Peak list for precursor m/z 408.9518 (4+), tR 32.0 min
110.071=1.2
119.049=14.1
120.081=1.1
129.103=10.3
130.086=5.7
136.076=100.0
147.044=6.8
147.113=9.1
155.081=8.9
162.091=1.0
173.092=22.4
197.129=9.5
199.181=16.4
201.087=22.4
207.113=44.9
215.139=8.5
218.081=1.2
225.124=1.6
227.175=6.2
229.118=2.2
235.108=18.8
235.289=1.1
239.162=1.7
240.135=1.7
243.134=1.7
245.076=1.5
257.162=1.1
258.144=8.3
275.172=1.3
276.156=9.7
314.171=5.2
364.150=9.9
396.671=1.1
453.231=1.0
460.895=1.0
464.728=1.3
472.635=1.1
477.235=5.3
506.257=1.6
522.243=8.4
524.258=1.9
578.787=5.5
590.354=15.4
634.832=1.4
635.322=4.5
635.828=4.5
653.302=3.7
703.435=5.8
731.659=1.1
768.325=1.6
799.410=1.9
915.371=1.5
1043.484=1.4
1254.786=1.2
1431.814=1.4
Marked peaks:
110.071 imm(H)
129.103 y1-H2O+
130.086 y1-NH3+
136.076 imm(Y)
147.113 y1+
173.092 internal-AE-CO
199.181 internal-LL-CO
201.087 internal-AE
207.113 a2+
215.139 internal-EL-CO
225.124 internal-EL-H2O
227.175 internal-LL
229.118 internal-LD
235.108 b2+
243.134 internal-EL
245.076 internal-DE
258.144 y2-H2O+
276.156 y2+
314.171 internal-AEL
364.150 b3+
464.728 y7++
477.235 b4+
522.243 y8++
524.258 internal-EHRT
578.787 y9++
635.322 y10++
635.828 y10++ iso1
799.410 y6+
1043.484 y8+
Interpretation: YAELLDEHRTEQ[Deamidated]K
Confidence in the match: 0.99
Modified residues: deamidation on Q12; Molecular formula: C70H109N19O26; Calculated mass: 1631.7791 Da; Mass error: -0.6 ppm; Stretches of unproven order: Y1-A2, H8-E11

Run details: The sample was sourced from Homo sapiens. The protease here was trypsin. Frag. method: HCD.